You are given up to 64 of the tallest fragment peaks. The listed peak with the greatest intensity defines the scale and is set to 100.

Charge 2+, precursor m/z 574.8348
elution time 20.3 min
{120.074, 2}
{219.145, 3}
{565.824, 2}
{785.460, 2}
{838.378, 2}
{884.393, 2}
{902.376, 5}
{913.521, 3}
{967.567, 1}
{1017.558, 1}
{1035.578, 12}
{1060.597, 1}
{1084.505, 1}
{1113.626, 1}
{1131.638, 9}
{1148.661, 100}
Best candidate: APRARHLQSL
Estimated confidence: 60%
Precursor neutral mass: 1147.655 Da
Peaks accounted for:
- b9, 1017.558
- y9-NH3, 1060.597
- b7-NH3, 785.460
- b8-NH3, 913.521
- p-H2O 2+, 565.824
- p, 1148.661

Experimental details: Taxonomy: Homo sapiens. Experimental condition: strain: C1R.B*07:02; material: B-lymphoblastoid cells; genotype: transfected with HLA-B*07:02; treatment: uninfected; extract: HLA class I peptides immunopurified with W6/32 antibody; fraction: pool 1. Enzyme: none (no digestion step). Run on Q Exactive.